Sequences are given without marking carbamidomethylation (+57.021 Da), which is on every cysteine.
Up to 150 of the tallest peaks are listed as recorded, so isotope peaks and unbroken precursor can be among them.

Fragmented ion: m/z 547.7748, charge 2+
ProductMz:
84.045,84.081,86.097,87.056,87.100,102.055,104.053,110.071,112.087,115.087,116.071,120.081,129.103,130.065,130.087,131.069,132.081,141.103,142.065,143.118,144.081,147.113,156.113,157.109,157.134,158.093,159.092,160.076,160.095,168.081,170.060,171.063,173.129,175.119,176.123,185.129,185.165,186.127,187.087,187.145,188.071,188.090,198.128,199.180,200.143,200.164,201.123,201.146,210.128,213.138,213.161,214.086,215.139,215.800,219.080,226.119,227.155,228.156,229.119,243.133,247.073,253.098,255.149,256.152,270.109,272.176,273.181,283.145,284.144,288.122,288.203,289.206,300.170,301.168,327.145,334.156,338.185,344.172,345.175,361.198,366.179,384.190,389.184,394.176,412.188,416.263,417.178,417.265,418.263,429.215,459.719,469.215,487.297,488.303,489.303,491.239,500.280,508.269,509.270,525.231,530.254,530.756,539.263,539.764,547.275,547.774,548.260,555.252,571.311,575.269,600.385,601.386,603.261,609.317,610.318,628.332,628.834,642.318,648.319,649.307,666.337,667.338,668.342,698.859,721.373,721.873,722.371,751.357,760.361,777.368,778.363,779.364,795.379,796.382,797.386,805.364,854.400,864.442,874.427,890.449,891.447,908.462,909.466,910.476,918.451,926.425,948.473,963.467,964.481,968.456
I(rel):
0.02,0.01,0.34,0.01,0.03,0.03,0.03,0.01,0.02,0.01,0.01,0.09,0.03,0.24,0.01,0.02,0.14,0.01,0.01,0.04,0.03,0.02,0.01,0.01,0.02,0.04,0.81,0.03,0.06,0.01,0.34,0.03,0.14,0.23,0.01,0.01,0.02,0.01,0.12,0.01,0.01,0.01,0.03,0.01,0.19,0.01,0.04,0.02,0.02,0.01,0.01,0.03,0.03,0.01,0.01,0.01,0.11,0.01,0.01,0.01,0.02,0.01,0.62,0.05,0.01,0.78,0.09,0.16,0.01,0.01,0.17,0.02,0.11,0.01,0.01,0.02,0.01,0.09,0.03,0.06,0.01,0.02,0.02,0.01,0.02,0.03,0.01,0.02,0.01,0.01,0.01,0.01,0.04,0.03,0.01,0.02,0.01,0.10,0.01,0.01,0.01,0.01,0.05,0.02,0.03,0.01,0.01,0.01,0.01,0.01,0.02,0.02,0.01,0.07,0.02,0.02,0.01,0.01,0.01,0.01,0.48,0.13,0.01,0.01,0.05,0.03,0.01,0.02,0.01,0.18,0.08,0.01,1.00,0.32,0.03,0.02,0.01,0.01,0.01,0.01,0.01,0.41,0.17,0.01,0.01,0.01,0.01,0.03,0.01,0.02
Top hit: WLEGTFWR (0.99)
Modifications: none; Chemical formula: C54H71N13O12; Monoisotopic mass: 1093.5345 Da; Bond coverage: 7 of 7; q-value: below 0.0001; Observed mass: 1093.535 Da
Interpreted peaks:
84.045: immonium E-H2O
86.097: immonium L/I
87.100: immonium L/I iso1
102.055: immonium E
112.087: immonium R-NH3
120.081: immonium F
157.109: y1-H2O
158.093: y1-NH3
159.092: immonium W
160.095: immonium W iso1
175.119: y1
176.123: y1 iso1
215.139: internal-LE-CO
243.133: internal-LE
272.176: a2
273.181: a2 iso1
300.170: b2
334.156: internal-FW
344.172: y2-NH3
345.175: y2-NH3 iso1
361.198: y2
389.184: y6-H2O^2
429.215: b3
491.239: y3-NH3
508.269: y3
509.270: y3 iso1
539.263: parent-NH3^2
539.764: parent-NH3^2 iso1
547.774: parent^2
609.317: y4
610.318: y4 iso1
648.319: y5-H2O
649.307: y5-NH3
666.337: y5
667.338: y5 iso1
668.342: y5 iso2
777.368: y6-H2O
795.379: y6
796.382: y6 iso1
797.386: y6 iso2
890.449: y7-H2O
908.462: y7
909.466: y7 iso1
910.476: y7 iso2

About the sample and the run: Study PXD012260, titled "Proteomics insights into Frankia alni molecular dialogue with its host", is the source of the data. Source organism: Frankia alni ACN14a. Recorded for this sample: strain: ACN14a. The peptides result from digestion with trypsin. Mass spectrometer used: Q Exactive.